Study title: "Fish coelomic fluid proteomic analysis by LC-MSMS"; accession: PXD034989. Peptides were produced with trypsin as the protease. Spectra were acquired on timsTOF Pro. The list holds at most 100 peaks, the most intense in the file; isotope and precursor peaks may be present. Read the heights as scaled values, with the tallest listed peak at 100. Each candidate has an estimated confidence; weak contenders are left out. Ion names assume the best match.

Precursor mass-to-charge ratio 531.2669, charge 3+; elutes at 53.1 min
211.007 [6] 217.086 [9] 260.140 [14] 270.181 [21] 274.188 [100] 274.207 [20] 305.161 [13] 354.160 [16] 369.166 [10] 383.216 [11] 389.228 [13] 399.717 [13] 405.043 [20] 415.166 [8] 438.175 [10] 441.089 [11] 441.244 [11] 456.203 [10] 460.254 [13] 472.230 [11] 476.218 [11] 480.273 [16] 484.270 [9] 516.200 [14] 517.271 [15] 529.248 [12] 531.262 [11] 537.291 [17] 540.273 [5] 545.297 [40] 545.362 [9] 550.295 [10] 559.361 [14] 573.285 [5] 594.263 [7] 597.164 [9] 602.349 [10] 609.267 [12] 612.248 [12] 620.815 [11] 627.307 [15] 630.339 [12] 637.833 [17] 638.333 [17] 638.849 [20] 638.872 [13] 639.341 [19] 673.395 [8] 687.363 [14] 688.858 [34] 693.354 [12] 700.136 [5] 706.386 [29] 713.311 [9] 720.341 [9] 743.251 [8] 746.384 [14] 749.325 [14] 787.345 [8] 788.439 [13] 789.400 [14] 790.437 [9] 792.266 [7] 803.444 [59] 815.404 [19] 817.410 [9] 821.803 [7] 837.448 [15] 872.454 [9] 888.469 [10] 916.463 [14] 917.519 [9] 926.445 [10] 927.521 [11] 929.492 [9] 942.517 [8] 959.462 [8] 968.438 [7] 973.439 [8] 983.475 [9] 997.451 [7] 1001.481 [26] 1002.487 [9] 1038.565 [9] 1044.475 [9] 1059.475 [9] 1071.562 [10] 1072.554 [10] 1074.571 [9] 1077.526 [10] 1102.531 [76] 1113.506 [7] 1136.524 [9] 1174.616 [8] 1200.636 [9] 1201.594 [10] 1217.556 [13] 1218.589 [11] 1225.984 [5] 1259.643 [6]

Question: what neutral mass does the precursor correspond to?
Multiplying (m/z − 1.00728) by 3 gives a neutral mass of 1590.779 Da.

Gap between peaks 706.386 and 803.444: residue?
Observed difference: 97.058. Matching residue: proline (P). Residue mass: 97.053.

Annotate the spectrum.
274.188 -> y2 +VR, 460.254 -> y4 +AD, 706.386 -> y6 +FV, 803.444 -> y7 +P, 480.273 -> y8 2+ +R, 637.833 -> y10 2+ +WE, 217.086 -> b2 +TD, 942.517 -> y8-NH3, 1071.562 -> y9-NH3, 638.333 -> y10 2+ isotope

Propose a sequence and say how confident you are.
{"TDTWERPFVADVR": 0.99}

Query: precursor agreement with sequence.
Error in ppm: -0.1 (calculated m/z 531.2670).

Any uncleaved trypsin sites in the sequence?
None present.

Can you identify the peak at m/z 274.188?
Ion y2 is the peak at m/z 274.188: the last 2 residues (VR), charge 1+.

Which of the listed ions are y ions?
y2, y4, y6, y7, y8 and y10.